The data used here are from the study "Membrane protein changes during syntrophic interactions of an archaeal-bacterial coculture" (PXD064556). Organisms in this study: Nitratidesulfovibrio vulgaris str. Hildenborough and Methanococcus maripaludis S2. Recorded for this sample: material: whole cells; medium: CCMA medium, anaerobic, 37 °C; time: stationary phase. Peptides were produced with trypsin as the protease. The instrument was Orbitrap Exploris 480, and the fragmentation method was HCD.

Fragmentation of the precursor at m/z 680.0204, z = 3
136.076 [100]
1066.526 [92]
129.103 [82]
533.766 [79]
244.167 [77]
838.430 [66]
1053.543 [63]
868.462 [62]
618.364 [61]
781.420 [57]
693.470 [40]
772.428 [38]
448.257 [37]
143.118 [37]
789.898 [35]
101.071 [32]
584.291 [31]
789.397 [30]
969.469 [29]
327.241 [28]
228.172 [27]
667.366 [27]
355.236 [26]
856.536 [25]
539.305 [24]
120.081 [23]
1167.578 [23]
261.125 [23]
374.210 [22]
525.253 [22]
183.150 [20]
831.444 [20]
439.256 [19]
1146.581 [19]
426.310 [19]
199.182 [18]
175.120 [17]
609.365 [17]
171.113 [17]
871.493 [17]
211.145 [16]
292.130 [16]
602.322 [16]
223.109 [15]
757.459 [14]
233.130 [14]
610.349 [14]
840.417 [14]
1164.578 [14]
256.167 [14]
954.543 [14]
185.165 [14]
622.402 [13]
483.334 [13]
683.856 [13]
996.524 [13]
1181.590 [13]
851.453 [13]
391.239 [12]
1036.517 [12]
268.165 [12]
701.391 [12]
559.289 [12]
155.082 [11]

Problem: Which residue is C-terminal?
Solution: Arginine, symbol R.

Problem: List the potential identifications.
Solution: YPLIDVAVTPMGNGAGHAVR 0.90

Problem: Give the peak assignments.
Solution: y1 +R at 175.120 | y5 at 539.305 | y6 +A at 610.349 | y7 +G at 667.366 | y9 +GN at 838.430 | y10 +M at 969.469 | y11 +P at 1066.526 | y11++ at 533.766 | y12 +T at 1167.578 | y12++ at 584.291 | b2 +YP at 261.125 | b3 +L at 374.210 | b5 +ID at 602.322 | b6 +V at 701.391 | b7 +A at 772.428 | b8 +V at 871.493 | y11-NH3++ at 525.253 | b9-H2O at 954.543 | a2 at 233.130 | internal VA-CO at 143.118 | internal VA at 171.113 | internal PL-CO at 183.150 | internal PL at 211.145 | internal PLID at 439.256 | internal PLIDVA at 609.365 | Y immonium at 136.076
Apparently also in the isolation window: VKVVGPLYQGQSYGIGFPK, 3+, precursor 679.71. Ions: b2 at 228.172 | y2 at 244.167 | b3 at 327.241 | y3 at 391.239 | b4 at 426.310 | y4 at 448.257 | b5 at 483.334 | y6 at 618.364 | b7 at 693.470 | b8 at 856.536 | y8 at 868.462 | y9 at 996.524 | y10 at 1053.543